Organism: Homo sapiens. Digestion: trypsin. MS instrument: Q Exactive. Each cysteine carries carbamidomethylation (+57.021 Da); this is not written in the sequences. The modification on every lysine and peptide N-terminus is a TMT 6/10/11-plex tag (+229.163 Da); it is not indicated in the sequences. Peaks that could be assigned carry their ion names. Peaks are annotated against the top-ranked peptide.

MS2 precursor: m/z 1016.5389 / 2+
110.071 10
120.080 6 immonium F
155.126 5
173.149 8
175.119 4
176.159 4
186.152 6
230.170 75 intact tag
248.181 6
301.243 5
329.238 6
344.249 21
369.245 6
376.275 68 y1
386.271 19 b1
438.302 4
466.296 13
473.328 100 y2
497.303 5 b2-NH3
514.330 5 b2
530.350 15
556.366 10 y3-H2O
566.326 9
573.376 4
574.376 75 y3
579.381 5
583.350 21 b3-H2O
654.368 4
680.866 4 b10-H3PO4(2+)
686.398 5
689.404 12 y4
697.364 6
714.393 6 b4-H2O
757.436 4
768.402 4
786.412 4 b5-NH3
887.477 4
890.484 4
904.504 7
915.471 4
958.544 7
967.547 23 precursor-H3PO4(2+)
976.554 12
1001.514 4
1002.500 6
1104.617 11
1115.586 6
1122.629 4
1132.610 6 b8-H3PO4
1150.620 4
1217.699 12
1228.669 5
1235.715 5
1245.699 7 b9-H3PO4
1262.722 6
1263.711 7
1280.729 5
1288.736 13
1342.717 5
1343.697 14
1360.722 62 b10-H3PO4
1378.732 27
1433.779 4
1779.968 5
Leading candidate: RQSMAFS[+79.9663]ILN[+0.9840]TPK 0.90
Modified residues: phosphorylation on S7 and deamidation on N10
Formula: C81[13C]8H149N20[15N]2O27PS
Theoretical neutral mass: 2031.0630 Da
Precursor mass error: +0.1 ppm
Taxon: Homo sapiens
Observed mass: 2031.063 Da
Residues whose order the peaks leave open: S3-L9